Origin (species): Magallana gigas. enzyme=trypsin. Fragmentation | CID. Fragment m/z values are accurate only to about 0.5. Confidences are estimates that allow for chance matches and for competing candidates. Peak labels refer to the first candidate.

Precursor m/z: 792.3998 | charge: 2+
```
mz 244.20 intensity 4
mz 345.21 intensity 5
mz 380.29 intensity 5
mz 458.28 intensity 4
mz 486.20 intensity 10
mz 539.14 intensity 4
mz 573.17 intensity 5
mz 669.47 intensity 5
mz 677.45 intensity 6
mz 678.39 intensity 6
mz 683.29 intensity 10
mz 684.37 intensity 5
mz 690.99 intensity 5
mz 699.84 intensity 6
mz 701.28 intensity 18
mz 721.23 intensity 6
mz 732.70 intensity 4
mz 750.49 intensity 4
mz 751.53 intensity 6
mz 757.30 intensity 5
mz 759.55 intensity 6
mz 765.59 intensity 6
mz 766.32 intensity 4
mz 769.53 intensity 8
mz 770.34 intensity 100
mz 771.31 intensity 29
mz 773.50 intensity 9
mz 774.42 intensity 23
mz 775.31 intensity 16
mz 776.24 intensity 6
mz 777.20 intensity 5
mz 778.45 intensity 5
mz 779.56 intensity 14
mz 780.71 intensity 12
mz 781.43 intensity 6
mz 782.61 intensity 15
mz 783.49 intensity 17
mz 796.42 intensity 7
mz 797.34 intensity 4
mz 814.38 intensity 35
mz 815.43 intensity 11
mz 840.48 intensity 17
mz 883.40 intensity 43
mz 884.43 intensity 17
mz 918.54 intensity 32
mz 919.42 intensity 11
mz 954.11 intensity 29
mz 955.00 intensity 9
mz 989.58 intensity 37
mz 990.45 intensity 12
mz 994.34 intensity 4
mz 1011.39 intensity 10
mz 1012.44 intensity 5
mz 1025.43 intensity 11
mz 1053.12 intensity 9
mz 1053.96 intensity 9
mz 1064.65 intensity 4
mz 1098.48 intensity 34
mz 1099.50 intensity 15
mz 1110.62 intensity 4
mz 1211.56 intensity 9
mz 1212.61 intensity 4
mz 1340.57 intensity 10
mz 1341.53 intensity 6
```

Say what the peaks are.
244.20 [y2] | 770.34 [y8] | 883.40 [y9] | 1011.39 [y10] | 1098.48 [y11] | 1211.56 [y12] | 486.20 [b5] | 573.17 [b6] | 701.28 [b7] | 814.38 [b8] | 1340.57 [b14] | 994.34 [y10-NH3] | 683.29 [b7-H2O] | 796.42 [b8-H2O] | 345.21 [a4] | 458.28 [a5] | 783.49 [prec-H2O 2+] | 771.31 [y8 isotope] | 815.43 [b8 isotope] | 884.43 [y9 isotope] | 1012.44 [y10 isotope] | 1099.50 [y11 isotope] | 1341.53 [b14 isotope]

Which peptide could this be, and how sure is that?
ASDVLSQLPDEGGAPK
Match confidence: 99%
Other candidates: none

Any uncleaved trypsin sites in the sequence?
Zero missed sites.

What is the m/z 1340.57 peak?
m/z 1340.57 represents b14, namely the first 14 residues (ASDVLSQLPDEGGA), charge 1+.

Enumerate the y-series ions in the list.
y2, y8, y9, y10, y11 and y12.